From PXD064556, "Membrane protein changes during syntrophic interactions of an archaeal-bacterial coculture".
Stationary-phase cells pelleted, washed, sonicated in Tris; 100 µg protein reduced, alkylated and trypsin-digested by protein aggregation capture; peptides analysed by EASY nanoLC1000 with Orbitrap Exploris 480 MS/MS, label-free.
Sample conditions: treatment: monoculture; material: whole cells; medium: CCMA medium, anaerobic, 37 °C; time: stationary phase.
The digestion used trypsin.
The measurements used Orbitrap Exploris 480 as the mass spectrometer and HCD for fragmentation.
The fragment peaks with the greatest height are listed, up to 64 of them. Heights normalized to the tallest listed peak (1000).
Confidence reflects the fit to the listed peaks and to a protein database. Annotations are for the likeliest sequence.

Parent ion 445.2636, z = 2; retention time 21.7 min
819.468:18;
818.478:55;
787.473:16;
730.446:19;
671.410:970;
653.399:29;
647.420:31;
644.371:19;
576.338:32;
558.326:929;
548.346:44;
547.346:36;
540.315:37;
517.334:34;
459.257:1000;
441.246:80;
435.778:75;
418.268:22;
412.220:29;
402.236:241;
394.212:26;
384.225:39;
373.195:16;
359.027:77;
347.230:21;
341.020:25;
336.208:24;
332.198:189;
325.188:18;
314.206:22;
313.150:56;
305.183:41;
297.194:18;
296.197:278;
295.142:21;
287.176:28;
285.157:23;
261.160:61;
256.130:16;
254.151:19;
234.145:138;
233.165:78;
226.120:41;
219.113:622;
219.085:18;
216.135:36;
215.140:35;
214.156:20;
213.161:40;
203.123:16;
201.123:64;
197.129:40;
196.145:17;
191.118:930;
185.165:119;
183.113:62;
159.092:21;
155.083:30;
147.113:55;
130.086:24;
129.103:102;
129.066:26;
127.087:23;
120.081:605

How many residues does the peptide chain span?
9 residues long.

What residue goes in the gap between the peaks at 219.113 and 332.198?
The distance between the peaks is 113.085, which fits the residue mass of leucine or isoleucine (L/I), 113.084.

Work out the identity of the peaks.
y1 +K 147.113 | y2 +S 234.145 | y3 +A 305.183 | y4 +P 402.236 | y5 +G 459.257 | y6 +V 558.326 | y7 +L 671.410 | y7 2+ 336.208 | y8 +F 818.478 | b2 +AF 219.113 | b3 +L 332.198 | y1-H2O 129.103 | y1-NH3 130.086 | y2-H2O 216.135 | y4-H2O 384.225 | y5-H2O 441.246 | y6-H2O 540.315 | y7-H2O 653.399 | a2 191.118 | internal GP-CO 127.087 | internal GP 155.083 | internal LV-CO 185.165 | internal LV 213.161 | internal GPA 226.120 | internal FL-CO 233.165 | internal VGP 254.151 | internal PAS 256.130 | internal FL 261.160 | internal GPAS 313.150 | internal VGPA 325.188 | imm. F 120.081

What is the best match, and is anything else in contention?
AFLVGPASK
Confidence in the match: secure